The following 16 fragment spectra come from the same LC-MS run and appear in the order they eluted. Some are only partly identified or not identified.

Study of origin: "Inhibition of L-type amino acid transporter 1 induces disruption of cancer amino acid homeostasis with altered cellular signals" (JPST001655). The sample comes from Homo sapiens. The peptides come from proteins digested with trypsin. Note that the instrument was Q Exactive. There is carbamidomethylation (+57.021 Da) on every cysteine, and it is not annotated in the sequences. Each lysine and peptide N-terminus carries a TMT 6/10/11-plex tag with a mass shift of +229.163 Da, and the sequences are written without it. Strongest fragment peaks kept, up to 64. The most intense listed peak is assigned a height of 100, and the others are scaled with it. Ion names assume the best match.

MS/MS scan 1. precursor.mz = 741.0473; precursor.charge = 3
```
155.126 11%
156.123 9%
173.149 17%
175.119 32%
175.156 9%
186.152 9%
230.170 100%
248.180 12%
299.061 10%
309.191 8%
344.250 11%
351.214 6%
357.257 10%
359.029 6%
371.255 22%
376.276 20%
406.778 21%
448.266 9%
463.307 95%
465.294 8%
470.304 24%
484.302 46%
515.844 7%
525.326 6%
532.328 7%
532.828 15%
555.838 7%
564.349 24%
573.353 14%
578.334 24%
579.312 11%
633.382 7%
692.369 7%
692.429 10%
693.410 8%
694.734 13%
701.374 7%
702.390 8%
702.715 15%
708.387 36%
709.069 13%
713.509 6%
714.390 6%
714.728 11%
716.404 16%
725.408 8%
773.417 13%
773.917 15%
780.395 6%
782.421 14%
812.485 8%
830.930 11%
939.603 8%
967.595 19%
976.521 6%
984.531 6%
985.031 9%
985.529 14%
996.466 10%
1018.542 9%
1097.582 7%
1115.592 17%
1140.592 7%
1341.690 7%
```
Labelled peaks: {"y1 +K": 376.276, "y2 +S": 463.307, "y3 +D": 578.334, "y5 +SD": 780.395, "y7 +SE": 996.466, "b3-98^2+": 406.778, "b6-98^2+": 564.349, "b10-98^2+": 773.417, "b11-98^2+": 830.930, "precursor-98^3+": 708.387, "intact tag": 230.170, "b10-98^2+ isotope": 773.917}
Candidate sequences:
  RKS[Phospho]LSDSESDDSK | 90%
  RKSLS[Phospho]DSESDDSK | 5%
PTMs: phosphorylation on S3
Chemical formula: C80[13C]12H157N21[15N]3O36P
Calculated mass: 2220.1244 Da
Explained intensity: 39%

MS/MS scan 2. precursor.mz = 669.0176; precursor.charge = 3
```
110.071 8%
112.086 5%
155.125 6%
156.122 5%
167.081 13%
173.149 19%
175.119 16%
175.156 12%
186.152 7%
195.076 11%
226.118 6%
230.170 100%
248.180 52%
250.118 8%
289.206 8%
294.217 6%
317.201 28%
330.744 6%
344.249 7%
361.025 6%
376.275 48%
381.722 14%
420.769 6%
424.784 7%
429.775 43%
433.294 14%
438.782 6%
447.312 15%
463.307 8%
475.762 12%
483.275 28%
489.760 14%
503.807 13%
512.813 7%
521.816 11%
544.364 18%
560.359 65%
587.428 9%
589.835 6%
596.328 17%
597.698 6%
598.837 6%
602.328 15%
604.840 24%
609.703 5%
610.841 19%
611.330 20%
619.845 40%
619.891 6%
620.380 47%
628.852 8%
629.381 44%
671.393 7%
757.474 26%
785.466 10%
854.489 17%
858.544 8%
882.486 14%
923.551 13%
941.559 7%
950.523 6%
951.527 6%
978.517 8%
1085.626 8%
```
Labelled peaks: {"y1 +K": 376.275, "y2 +S": 463.307, "y3 +P": 560.359, "y5 +PQ": 785.466, "b1 +K": 587.428, "b1^2+": 294.217, "y4-17": 671.393, "y6-98": 854.489, "b4-98": 858.544, "b4-98^2+": 429.775, "intact tag": 230.170}
Candidate sequences:
  KTST[Phospho]PS[Phospho]PQPSK | 80%
  KTS[Phospho]TPS[Phospho]PQPSK | 15%

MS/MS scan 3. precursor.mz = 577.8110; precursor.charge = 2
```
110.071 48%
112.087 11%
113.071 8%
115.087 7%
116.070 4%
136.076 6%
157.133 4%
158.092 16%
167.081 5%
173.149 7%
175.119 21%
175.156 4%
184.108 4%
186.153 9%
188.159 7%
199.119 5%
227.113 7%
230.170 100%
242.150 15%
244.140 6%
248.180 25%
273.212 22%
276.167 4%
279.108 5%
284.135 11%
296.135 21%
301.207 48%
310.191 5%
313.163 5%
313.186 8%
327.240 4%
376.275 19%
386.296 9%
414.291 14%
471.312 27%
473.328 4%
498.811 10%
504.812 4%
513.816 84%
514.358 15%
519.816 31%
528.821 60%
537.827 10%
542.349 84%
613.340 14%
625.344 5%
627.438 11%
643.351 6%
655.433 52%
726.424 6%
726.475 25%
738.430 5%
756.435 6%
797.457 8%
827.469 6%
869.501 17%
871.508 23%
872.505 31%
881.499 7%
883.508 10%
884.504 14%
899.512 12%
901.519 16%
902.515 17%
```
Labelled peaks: {"y1 +R": 175.119, "b1 +A": 301.207, "b2 +I": 414.291, "b3 +G": 471.312, "b4 +A": 542.349, "b5 +L": 655.433, "b6 +A": 726.475, "y1-17": 158.092, "y2-98": 244.140, "y7-98": 643.351, "y8-98": 756.435, "a1": 273.212, "a2": 386.296, "a4": 514.358, "a5": 627.438, "precursor-98^2+": 528.821, "int. IGA": 242.150, "int. GALA": 313.186, "Imm-R-17": 112.087, "intact tag": 230.170}
Candidate sequences:
  AIGALASS[Phospho]R | 90%
  AIGALAS[Phospho]SR | 5%
PTMs: phosphorylation on S8
Chemical formula: C43[13C]4H85N13[15N]O17P
Calculated mass: 1153.6059 Da
Explained intensity: 50%

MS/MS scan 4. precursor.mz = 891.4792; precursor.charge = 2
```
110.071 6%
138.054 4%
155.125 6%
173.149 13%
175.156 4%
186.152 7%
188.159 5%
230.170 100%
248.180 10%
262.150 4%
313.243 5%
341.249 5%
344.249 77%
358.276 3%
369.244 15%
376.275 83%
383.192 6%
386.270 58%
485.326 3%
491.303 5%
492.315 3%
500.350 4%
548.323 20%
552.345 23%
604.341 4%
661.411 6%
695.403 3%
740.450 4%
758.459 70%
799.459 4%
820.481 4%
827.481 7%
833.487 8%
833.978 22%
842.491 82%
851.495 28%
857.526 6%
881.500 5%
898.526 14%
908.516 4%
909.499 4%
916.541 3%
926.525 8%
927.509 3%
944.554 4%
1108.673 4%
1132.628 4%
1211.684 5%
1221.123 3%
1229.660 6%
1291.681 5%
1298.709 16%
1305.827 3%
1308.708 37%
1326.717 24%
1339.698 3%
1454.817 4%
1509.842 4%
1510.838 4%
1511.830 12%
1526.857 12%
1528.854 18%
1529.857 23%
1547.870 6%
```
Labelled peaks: {"y1 +K": 376.275, "y2 +D": 491.303, "y3 +G": 548.323, "y4 +L": 661.411, "y5 +P": 758.459, "y6 +V": 857.526, "y7 +S": 944.554, "y9 +ST": 1132.628, "b1 +R": 386.270, "y5-18": 740.450, "y11-98": 1298.709, "b3-98": 552.345, "b7-98": 926.525, "b11-98": 1308.708, "a1": 358.276, "precursor-98^2+": 842.491, "int. PLGD": 383.192, "intact tag": 230.170}
Candidate sequences:
  RPS[Phospho]STSVPLGDK | 90%
  RPSST[Phospho]SVPLGDK | 5%
PTMs: phosphorylation on S3
Chemical formula: C68[13C]8H131N18[15N]2O26P
Calculated mass: 1780.9490 Da
Explained intensity: 56%
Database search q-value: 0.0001

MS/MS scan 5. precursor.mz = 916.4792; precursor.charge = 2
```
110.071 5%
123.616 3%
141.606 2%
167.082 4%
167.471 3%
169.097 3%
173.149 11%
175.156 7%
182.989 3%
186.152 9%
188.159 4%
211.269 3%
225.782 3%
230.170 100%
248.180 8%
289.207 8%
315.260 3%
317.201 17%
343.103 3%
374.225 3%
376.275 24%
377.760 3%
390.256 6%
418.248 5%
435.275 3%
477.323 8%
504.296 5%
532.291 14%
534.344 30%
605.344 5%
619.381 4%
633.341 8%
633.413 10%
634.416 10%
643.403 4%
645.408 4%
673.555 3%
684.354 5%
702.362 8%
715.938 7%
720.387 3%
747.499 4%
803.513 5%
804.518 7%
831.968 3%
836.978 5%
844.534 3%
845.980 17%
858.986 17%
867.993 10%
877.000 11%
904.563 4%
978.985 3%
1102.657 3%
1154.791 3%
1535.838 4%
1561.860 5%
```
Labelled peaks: {"y1 +K": 376.275, "y2 +T": 477.323, "y3 +G": 534.344, "y4 +V": 633.413, "y6 +GL": 803.513, "y7 +T": 904.563, "b1 +S": 317.201, "b2 +T": 418.248, "b3 +N": 532.291, "b4 +T": 633.341, "b5-98": 702.362, "a1": 289.207, "a2": 390.256, "a3": 504.296, "a4": 605.344, "intact tag": 230.170}
Candidate sequences:
  STNTS[Phospho]QTGLVGTK | 95%
PTMs: phosphorylation on S5
Chemical formula: C68[13C]8H133N18[15N]2O29P
Calculated mass: 1830.9494 Da
Explained intensity: 54%
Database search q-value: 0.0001

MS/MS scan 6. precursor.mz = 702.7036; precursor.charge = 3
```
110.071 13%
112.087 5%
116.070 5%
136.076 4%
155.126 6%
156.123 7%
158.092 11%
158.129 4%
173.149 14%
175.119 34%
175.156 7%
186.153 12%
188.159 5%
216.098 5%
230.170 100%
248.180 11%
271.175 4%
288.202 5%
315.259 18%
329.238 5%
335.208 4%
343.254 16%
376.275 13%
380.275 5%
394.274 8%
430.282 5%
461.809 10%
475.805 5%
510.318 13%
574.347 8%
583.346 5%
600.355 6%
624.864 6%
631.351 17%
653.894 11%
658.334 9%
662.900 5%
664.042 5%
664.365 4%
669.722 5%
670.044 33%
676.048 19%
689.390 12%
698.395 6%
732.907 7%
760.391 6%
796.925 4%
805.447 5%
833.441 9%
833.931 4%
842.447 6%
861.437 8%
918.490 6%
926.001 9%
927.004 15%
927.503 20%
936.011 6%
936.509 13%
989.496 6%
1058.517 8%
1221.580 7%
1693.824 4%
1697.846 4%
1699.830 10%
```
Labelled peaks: {"y1 +R": 175.119, "y2 +I": 288.202, "y5 +SQQ": 631.351, "y6 +E": 760.391, "y7 +T": 861.437, "y8 +Q": 989.496, "b1 +I": 343.254, "b2 +S": 430.282, "b3^2+ +K": 394.274, "b4^2+ +Y": 475.805, "y1-17": 158.092, "y2-17": 271.175, "y9-98": 1058.517, "y10-98": 1221.580, "y12-98^2+": 833.441, "b5-98^2+": 510.318, "b6-98^2+": 574.347, "b7-98^2+": 624.864, "b8-98^2+": 689.390, "b9-98^2+": 732.907, "a1": 315.259, "precursor-98^3+": 670.044, "Imm-R-17": 112.087, "Imm-Y": 136.076, "intact tag": 230.170}
Candidate sequences:
  ISKYS[Phospho]QTESQQIR | 99%
PTMs: phosphorylation on S5
Chemical formula: C82[13C]8H151N22[15N]2O31P
Calculated mass: 2105.0924 Da
Explained intensity: 54%
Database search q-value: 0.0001

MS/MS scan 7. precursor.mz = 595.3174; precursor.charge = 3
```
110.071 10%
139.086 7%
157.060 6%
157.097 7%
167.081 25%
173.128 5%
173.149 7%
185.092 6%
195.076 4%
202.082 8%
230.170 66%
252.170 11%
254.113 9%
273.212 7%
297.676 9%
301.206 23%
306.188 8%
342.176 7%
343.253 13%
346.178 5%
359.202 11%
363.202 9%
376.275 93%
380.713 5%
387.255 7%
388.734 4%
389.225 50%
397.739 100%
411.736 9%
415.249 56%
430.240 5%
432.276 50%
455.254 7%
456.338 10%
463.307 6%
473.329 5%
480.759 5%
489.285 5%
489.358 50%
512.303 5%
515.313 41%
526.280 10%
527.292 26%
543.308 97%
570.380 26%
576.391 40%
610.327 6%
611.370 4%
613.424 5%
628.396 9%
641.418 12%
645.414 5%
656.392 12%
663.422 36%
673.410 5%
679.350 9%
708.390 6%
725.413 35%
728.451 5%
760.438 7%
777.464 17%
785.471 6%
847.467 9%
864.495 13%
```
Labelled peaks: {"y1 +K": 376.275, "y2 +L": 489.358, "y3 +S": 576.391, "y4 +S": 663.422, "y5 +N": 777.464, "y6 +S": 864.495, "b1 +A": 301.206, "b2 +N": 415.249, "b3 +Q": 543.308, "b4 +I": 656.392, "y4-18": 645.414, "y5-17": 760.438, "y6-17": 847.467, "b3-17": 526.280, "b5-98": 725.413, "a1": 273.212, "a2": 387.255, "a3": 515.313, "a4": 628.396, "int. PS-28": 157.097, "int. PS-18": 167.081, "int. PS": 185.092, "int. SN": 202.082, "intact tag": 230.170}
Candidate sequences:
  ANQIS[Phospho]PSNSSLK | 99%
PTMs: phosphorylation on S5
Chemical formula: C67[13C]8H129N18[15N]2O27P
Calculated mass: 1782.9283 Da
Explained intensity: 58%

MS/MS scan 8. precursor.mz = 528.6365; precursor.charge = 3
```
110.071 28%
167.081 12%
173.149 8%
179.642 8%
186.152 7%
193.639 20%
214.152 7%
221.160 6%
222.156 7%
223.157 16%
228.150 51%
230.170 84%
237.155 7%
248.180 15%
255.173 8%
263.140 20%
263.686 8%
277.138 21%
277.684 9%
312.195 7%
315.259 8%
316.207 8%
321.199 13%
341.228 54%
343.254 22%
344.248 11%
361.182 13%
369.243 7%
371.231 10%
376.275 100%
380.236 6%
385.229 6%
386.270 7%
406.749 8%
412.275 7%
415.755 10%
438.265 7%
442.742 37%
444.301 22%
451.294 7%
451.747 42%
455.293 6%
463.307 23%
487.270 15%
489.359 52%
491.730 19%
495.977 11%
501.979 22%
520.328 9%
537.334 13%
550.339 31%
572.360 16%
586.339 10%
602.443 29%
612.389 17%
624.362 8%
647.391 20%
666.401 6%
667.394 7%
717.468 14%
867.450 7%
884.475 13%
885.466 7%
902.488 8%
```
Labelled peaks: {"y1 +K": 376.275, "y2 +I": 489.359, "y3 +L": 602.443, "y4 +D": 717.468, "b1 +R": 386.270, "b1^2+": 193.639, "b2^2+ +S[Phospho]": 277.138, "b6^2+": 491.730, "b2-98": 455.293, "b2-98^2+": 228.150, "b3-98^2+": 277.684, "b4-98^2+": 321.199, "b4-18^2+": 361.182, "b5-98^2+": 385.229, "b6-98": 884.475, "b6-98^2+": 442.742, "precursor-98^3+": 495.977, "intact tag": 230.170}
Candidate sequences:
  RS[Phospho]VSQDLIK | 95%
PTMs: phosphorylation on S2
Chemical formula: C60[13C]8H121N16[15N]2O22P
Calculated mass: 1582.8850 Da
Explained intensity: 45%
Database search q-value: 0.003

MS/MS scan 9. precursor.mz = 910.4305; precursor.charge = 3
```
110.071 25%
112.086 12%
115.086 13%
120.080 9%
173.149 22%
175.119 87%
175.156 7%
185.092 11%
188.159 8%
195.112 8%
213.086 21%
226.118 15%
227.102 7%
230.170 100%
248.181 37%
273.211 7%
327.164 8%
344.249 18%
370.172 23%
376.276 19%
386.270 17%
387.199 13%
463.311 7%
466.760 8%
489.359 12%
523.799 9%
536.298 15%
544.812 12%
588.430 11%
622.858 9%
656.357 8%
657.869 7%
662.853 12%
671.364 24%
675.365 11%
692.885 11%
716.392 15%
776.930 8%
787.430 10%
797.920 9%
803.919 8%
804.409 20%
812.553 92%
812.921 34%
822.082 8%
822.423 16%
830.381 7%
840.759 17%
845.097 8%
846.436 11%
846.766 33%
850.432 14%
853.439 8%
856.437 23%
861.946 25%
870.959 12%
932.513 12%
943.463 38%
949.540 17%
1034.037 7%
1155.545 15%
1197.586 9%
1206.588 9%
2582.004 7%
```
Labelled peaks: {"y1 +R": 175.119, "y3 +PD": 387.199, "b1 +R": 386.270, "b6": 932.513, "b6^2+": 466.760, "b7^2+ +R": 544.812, "y3-17": 370.172, "y7-64": 830.381, "y8-64": 943.463, "y10-64": 1155.545, "b4-17": 716.392, "b5-17": 787.430, "b7-17^2+": 536.298, "b10-98^2+": 671.364, "b13-98^2+": 812.921, "Imm-R-17": 112.086, "Imm-F": 120.080, "intact tag": 230.170}
Candidate sequences:
  REAFAQRPSS[Phospho]APDLM[Oxidation]CLSPDR | 65%
  REAFAQRPS[Phospho]SAPDLM[Oxidation]CLSPDR | 25%

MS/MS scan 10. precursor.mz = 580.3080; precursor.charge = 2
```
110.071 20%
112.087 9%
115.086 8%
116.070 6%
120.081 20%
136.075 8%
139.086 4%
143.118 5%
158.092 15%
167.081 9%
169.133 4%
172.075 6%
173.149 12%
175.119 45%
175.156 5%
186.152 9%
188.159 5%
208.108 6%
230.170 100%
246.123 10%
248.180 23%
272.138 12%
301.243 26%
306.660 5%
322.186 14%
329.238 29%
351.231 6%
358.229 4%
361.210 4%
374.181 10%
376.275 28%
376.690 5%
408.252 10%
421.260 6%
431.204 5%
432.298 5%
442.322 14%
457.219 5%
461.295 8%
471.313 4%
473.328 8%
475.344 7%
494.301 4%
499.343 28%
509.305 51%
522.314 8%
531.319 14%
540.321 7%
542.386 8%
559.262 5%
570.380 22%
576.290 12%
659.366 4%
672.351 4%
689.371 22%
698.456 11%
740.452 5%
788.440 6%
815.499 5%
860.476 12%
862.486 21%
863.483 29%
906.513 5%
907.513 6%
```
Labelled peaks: {"y1 +R": 175.119, "y2 +F": 322.186, "b1 +V": 329.238, "b2 +L": 442.322, "b3 +G": 499.343, "b4 +A": 570.380, "y1-17": 158.092, "b6-98": 740.452, "a1": 301.243, "a4": 542.386, "precursor-98^2+": 531.319, "Imm-R-17": 112.087, "Imm-F": 120.081, "intact tag": 230.170}
Candidate sequences:
  VLGATS[Phospho]FR | 85%
  VLGAT[Phospho]SFR | 10%
PTMs: phosphorylation on S6
Chemical formula: C46[13C]4H84N12[15N]O16P
Calculated mass: 1158.6001 Da
Explained intensity: 42%

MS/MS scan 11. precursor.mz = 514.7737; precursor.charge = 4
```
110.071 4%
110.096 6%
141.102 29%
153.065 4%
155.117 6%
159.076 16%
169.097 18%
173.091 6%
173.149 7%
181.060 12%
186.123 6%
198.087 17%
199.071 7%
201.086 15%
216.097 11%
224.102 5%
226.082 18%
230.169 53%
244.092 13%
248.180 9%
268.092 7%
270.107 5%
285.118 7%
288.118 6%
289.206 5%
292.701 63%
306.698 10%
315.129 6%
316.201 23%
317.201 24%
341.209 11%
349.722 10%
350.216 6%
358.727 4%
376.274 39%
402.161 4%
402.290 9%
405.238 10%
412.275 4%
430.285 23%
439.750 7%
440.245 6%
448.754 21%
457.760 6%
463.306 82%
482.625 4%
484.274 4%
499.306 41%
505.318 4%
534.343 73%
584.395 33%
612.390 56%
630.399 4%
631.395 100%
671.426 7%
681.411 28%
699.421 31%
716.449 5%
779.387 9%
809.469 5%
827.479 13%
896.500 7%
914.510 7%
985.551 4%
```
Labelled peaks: {"y1 +K": 376.274, "y2 +S": 463.306, "y3 +A": 534.343, "y4 +P": 631.395, "y4^2+": 316.201, "b1 +S": 317.201, "b2 +I": 430.285, "b2-18": 412.275, "b3-98": 499.306, "b4-98": 612.390, "b5-98": 699.421, "b5-18": 779.387, "b6-98": 827.479, "b7-98": 914.510, "b8-98": 985.551, "a1": 289.206, "a2": 402.290, "int. PA-28": 141.102, "int. SA": 159.076, "int. PA": 169.097, "int. AE-28": 173.091, "int. SQ-18": 198.087, "int. AE": 201.086, "int. SQ": 216.097, "int. EN-18": 226.082, "int. EN": 244.092, "int. SAE-18": 270.107, "int. SAE": 288.118, "int. AEN": 315.129, "int. SAEN": 402.161, "intact tag": 230.169}
Candidate sequences:
  SIS[Phospho]LSQSAENVPASK | 98%
PTMs: phosphorylation on S3
Chemical formula: C79[13C]8H149N20[15N]2O32P
Calculated mass: 2055.0655 Da
Explained intensity: 70%
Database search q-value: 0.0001

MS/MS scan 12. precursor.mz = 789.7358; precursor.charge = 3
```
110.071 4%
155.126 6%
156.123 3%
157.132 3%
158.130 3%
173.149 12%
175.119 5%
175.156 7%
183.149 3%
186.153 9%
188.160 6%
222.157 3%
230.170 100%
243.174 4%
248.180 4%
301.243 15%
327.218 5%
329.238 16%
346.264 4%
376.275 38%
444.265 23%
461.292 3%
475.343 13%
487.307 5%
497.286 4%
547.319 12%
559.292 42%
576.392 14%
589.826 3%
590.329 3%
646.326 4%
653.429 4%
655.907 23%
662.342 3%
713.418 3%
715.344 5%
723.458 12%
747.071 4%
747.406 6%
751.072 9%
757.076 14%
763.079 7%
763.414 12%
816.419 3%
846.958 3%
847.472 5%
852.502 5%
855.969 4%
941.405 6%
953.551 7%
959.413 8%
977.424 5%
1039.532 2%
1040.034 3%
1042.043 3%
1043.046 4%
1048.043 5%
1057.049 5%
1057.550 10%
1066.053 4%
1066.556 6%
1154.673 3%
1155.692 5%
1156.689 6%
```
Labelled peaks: {"y1 +K": 376.275, "y2 +V": 475.343, "y3 +T": 576.392, "y4 +F": 723.458, "y5 +E": 852.502, "y6 +T": 953.551, "y7^2+ +K": 655.907, "y8^2+ +D": 713.418, "b1 +V": 329.238, "b2 +D": 444.265, "b3 +D": 559.292, "b4 +S": 646.326, "y11-98^2+": 855.969, "b5-98": 715.344, "b7-98": 959.413, "a1": 301.243, "precursor-98^3+": 757.076, "intact tag": 230.170}
Candidate sequences:
  VDDSS[Phospho]EDKTEFTVK | 98%
PTMs: phosphorylation on S5
Chemical formula: C91[13C]12H167N19[15N]3O38P
Calculated mass: 2366.1863 Da
Explained intensity: 60%

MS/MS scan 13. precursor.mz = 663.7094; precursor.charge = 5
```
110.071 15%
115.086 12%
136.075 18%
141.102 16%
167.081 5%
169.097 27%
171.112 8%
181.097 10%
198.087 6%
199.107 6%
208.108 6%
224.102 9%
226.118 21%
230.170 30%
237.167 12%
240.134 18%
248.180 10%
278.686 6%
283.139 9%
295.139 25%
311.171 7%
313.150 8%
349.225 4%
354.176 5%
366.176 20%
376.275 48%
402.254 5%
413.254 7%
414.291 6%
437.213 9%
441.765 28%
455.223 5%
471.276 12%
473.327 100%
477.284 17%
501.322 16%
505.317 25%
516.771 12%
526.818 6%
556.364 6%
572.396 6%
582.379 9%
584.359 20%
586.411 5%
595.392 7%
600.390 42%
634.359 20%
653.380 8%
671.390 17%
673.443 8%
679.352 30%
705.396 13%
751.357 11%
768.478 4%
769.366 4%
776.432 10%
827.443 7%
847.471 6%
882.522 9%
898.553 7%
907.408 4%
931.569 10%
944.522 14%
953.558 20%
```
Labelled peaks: {"y1 +K": 376.275, "y2 +P": 473.327, "y2^2+": 237.167, "y3 +L": 586.411, "y4 +S": 673.443, "y6 +PQ": 898.553, "b2 +TA": 402.254, "b5 +S[Phospho]IS": 769.366, "b3-98": 471.276, "b4-98": 584.359, "b5-98": 671.390, "b5-18": 751.357, "int. PQS-18": 295.139, "int. PQS": 313.150, "Imm-Y": 136.075, "intact tag": 230.170}
Candidate sequences:
  TAS[Phospho]ISSS[Phospho]PSEGTPTVGSYGCTPQSLPK | 50%
  TAS[Phospho]ISS[Phospho]SPSEGTPTVGSYGCTPQSLPK | 15%
  TAS[Phospho]ISSSPSEGT[Phospho]PTVGSYGCTPQSLPK | 5%

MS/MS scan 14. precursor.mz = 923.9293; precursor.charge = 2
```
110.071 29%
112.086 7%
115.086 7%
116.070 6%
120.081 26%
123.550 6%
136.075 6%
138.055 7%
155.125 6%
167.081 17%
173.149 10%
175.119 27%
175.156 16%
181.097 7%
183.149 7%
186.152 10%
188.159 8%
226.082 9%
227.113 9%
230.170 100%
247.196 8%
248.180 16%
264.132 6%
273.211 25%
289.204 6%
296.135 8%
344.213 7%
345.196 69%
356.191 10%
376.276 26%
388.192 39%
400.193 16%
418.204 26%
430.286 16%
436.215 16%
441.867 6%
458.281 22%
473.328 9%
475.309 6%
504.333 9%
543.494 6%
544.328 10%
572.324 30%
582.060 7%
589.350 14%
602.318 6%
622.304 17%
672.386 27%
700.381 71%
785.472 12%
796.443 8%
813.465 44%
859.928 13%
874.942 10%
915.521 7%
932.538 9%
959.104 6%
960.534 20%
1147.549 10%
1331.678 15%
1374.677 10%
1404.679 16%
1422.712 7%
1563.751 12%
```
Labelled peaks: {"y1 +R": 175.119, "b1 +D": 345.196, "b2 +L": 458.281, "b3 +N": 572.324, "b4 +Q": 700.381, "b5 +L": 813.465, "b6 +F": 960.534, "b9 +QQD": 1331.678, "y4-98": 418.204, "y12-98": 1404.679, "b5-17": 796.443, "a2": 430.286, "a3": 544.328, "a4": 672.386, "a5": 785.472, "a6": 932.538, "precursor-98^2+": 874.942, "int. LNQ": 356.191, "Imm-R-17": 112.086, "Imm-F": 120.081, "intact tag": 230.170}
Candidate sequences:
  DLNQLFQQDSSS[Phospho]R | 40%
  DLNQLFQQDSS[Phospho]SR | 35%
  DLNQLFQQDS[Phospho]SSR | 25%

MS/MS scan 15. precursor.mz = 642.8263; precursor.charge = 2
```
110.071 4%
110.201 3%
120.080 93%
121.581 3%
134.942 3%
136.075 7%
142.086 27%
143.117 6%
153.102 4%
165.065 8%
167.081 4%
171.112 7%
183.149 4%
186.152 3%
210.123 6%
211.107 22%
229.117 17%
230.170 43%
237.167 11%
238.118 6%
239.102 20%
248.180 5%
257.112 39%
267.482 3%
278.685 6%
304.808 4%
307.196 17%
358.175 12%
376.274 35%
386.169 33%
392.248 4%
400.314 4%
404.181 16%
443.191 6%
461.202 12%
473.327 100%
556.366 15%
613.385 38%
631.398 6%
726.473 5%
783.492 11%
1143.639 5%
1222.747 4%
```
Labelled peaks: {"y1 +K": 376.274, "y2 +P": 473.327, "y4 +AS": 631.398, "y4-18": 613.385, "y4-18^2+": 307.196, "intact tag": 230.170}
Candidate sequences:
  CS[Phospho]PASPK | 70%
  CSPAS[Phospho]PK | 25%

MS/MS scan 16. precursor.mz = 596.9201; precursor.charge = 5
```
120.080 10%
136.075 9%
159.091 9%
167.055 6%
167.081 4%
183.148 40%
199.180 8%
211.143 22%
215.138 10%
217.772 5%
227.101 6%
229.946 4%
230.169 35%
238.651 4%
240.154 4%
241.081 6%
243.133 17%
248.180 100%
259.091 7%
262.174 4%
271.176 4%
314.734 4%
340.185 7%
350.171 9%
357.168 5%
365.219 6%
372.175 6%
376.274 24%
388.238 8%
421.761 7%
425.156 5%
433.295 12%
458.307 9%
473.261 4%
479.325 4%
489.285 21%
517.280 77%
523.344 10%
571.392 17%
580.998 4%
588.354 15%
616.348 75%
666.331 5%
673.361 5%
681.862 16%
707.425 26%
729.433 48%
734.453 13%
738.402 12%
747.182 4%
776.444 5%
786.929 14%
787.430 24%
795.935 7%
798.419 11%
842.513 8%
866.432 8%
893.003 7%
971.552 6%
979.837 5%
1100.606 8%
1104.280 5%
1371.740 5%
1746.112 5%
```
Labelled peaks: {"y1 +K": 376.274, "y2 +F": 523.344, "y2^2+": 262.174, "y4 +PS": 707.425, "y9^2+": 666.331, "b2 +GT": 388.238, "b3 +E": 517.280, "b4 +V": 616.348, "b5 +L": 729.433, "b6 +L": 842.513, "b7 +E": 971.552, "b8 +E": 1100.606, "y5-98": 776.444, "y10-98^2+": 681.862, "y11-98^2+": 738.402, "y12-98^2+": 786.929, "a3": 489.285, "a4": 588.354, "int. PL-28": 183.148, "int. PL": 211.143, "int. LE-28": 215.138, "int. EP": 227.101, "int. EE-18": 241.081, "int. LE": 243.133, "int. EE": 259.091, "int. EPL": 340.185, "int. LEE": 372.175, "Imm-F": 120.080, "intact tag": 230.169, "y12-98^2+ isotope": 787.430}
Candidate sequences:
  GTEVLLEEPLPLETARES[Phospho]PSFK | 90%
  GTEVLLEEPLPLET[Phospho]ARESPSFK | 5%
PTMs: phosphorylation on S18
Chemical formula: C125[13C]8H217N28[15N]2O44P
Calculated mass: 2979.5612 Da
Explained intensity: 64%